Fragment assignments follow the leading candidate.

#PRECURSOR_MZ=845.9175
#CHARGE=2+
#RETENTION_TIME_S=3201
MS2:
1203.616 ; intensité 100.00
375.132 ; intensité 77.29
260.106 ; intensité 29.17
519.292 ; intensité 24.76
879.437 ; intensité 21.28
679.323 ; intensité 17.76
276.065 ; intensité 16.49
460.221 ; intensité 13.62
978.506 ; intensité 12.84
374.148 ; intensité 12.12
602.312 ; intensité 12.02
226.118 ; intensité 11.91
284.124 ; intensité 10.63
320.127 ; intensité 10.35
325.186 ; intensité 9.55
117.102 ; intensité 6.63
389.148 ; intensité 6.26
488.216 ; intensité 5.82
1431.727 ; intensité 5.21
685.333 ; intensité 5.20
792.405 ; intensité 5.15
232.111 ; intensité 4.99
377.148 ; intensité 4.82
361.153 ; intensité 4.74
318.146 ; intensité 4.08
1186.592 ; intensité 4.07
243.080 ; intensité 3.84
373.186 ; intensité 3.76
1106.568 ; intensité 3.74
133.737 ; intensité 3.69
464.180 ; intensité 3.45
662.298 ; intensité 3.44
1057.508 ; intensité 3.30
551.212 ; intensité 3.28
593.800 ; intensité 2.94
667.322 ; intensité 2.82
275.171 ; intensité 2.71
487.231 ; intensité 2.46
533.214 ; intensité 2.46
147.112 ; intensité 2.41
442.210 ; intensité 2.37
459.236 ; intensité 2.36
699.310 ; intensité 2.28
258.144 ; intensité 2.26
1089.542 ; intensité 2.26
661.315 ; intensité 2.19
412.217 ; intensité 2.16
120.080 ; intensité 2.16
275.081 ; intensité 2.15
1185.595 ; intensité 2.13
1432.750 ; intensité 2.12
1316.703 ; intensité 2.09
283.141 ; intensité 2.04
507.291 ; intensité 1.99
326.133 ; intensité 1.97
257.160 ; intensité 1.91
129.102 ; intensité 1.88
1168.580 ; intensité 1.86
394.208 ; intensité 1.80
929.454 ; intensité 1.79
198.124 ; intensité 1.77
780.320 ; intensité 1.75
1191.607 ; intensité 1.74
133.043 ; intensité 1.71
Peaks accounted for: 147.112 is y1; 275.171 is y2; 519.292 is y4; 679.323 is y5; 792.405 is y6; 879.437 is y7; 978.506 is y8; 1106.568 is y9; 1203.616 is y10; 602.312 is y10²⁺; 1316.703 is y11; 1431.727 is y12; 260.106 is b2; 375.132 is b3; 488.216 is b4; 129.102 is y1-H2O; 257.160 is y2-H2O; 258.144 is y2-NH3; 662.298 is y5-NH3; 1089.542 is y9-NH3; 1185.595 is y10-H2O; 1186.592 is y10-NH3; 593.800 is y10-NH3²⁺; 232.111 is a2; 460.221 is a4; 198.124 is internal-PQ-CO; 226.118 is internal-PQ; 276.065 is internal-C[+57.0215]N[+0.9840]; 325.186 is internal-PQV; 361.153 is internal-SIC[+57.0215]; 373.186 is internal-PFQ; 389.148 is internal-C[+57.0215]N[+0.9840]I; 412.217 is internal-PQVS; 533.214 is internal-C[+57.0215]PFQ; 685.333 is internal-PQVSIC[+57.0215]; 120.080 is imm F; 133.043 is imm C(cam)
Plausible peptides:
  VC[+57.0215]N[+0.9840]IPQVSIC[+57.0215]PFQK (99%)
Modifications: carbamidomethylation on C2, deamidation on N3 and carbamidomethylation on C10; Molecular formula: C74H119N19O22S2; Theoretical neutral mass: 1689.8218 Da; Intensity explained: 81%; Cleavages seen: 11 of 13; Precursor neutral mass: 1689.820 Da

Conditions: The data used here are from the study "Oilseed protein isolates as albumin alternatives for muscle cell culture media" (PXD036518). Experimental condition: organism: Brassica napus; material: rapeseed protein isolate; extract: alkaline extraction, acid precipitation, soluble at pH 7.2, ultrafiltration 3 kDa. Digestion of the proteins employed trypsin. Fragmentation was carried out by HCD, with Orbitrap Exploris 480 as the instrument.